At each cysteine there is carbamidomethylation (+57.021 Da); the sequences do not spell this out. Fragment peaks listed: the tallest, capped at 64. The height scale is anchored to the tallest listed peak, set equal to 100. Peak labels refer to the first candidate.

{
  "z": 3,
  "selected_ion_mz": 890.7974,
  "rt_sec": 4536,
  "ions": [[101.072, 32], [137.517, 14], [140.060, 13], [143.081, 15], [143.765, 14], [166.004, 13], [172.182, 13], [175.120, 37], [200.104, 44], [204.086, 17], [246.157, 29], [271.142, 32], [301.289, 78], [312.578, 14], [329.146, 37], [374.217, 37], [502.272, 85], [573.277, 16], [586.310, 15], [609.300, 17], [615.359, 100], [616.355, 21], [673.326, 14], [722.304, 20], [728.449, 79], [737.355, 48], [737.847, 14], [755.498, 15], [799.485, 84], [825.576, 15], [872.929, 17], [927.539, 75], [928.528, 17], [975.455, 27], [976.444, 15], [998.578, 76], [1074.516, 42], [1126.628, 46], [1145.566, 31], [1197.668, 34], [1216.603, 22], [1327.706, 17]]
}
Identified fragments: 175.120 [y1]; 246.157 [y2]; 374.217 [y3]; 502.272 [y4]; 615.359 [y5]; 728.449 [y6]; 799.485 [y7]; 927.539 [y8]; 998.578 [y9]; 1126.628 [y10]; 1197.668 [y11]; 975.455 [b11]; 1074.516 [b12]; 1145.566 [b13]; 573.277 [b13^2]; 1216.603 [b14]; 737.355 [b16^2]; 143.081 [internal AA]; 200.104 [internal AQ]; 271.142 [internal AAQ]; 329.146 [internal AQE]; 101.072 [Q immonium]
ID: FGSGGGDKGP[+15.9949]VVAAQEAQAQAILQQAR
Estimated confidence: 0.60
Next best: -
Measured neutral mass: 2669.370 Da

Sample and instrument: The origin of the sample is Homo sapiens. Conditions of this sample: material: articular cartilage; clinical group: normal (Collins grade 0-1); treatment: no treatment; time: 21 days culture; medium: low-glucose phenol red-free DMEM. The proteins had been digested by trypsin. Instrument: Q Exactive HF-X, HCD.